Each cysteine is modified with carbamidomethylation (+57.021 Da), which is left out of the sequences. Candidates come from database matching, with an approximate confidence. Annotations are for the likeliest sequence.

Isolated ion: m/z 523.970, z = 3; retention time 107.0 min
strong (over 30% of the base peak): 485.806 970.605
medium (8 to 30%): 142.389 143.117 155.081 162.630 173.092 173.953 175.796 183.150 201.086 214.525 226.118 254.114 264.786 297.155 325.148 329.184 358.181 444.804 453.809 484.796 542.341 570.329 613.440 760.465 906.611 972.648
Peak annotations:
  173.092 a2+
  201.086 b2+
  254.114 b3-H2O+
  325.148 b4-H2O+
  358.181 internal PLM[Oxidation]
  453.809 y8-CH4SO++
  485.806 y8++
  542.341 y9++
  570.329 internal PLM[Oxidation]VI
  613.440 y5+
  760.465 y6+
  906.611 y8-CH4SO+
  970.605 y8+
Candidate: EAAASGLPLM[Oxidation]VIIHK[Label:2H(4)]
Chance of being right: 0.85
Alternatives: something else 0.15
Mods: oxidation on M10 and a SILAC label on K15
Molecular formula: C70H116[2H]4N18O20S
Backbone bonds with an ion: 5 of 14
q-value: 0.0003
Protein match: Thioredoxin domain-containing protein 12 (TXNDC12, O95881)
Taxon: Homo sapiens
Observed mass: 1568.888 Da
Residues whose order the peaks leave open: E1-A2, A3-G6, P8-L9, V11-K15

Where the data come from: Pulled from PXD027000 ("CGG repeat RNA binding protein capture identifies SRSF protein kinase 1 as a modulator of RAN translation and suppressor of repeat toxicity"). Biological source: Homo sapiens. Triplex SILAC HEK293T, PP7-tagged RNA baits captured with PCP-3xFLAG on M2 FLAG beads; on-bead DTT reduction and trypsin digestion; 50 cm PepMap C18 nano-LC, 180 min gradient; Orbitrap Fusion. Sample conditions: strain: HEK293T; material: cells; extract: FLAG pull-down of PP7-tagged RNA. Proteolysis: trypsin. Instrument used: Orbitrap Fusion. Fragmentation used: HCD.